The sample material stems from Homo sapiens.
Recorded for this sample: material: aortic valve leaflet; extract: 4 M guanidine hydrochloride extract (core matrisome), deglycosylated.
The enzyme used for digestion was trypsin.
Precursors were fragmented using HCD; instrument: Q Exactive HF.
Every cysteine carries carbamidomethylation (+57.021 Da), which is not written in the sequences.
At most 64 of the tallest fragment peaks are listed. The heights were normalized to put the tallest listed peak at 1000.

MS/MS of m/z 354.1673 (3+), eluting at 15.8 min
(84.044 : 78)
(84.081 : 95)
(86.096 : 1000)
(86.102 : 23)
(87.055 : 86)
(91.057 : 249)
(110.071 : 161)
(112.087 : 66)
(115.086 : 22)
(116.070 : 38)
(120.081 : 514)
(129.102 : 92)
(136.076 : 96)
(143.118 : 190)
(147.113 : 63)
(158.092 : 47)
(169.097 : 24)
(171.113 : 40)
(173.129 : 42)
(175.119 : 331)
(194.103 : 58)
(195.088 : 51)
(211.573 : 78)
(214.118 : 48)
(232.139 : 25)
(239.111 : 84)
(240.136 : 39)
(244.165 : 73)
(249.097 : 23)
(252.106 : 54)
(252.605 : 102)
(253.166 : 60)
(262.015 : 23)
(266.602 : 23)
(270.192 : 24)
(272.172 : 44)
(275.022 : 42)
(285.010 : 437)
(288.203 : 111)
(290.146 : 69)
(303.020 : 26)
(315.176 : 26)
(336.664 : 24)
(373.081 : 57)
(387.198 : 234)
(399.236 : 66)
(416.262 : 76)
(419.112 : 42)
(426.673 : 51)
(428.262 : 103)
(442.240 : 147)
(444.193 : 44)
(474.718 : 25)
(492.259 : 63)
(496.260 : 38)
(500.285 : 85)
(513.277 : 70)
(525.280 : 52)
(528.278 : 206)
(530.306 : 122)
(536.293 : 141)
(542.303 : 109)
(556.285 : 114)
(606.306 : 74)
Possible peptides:
#1 [Acetyl]-M[Oxidation]SHLFDPR, probability 70%
#2 something else, probability 30%
Neutral mass: 1059.480 Da
Fragment matches:
86.096: L/I immonium
120.081: F immonium
175.119: y1
387.198: y3
110.071: H immonium
112.087: R-NH3 immonium
194.103: y3^2
158.092: y1-NH3
272.172: y2
315.176: y5-H2O^2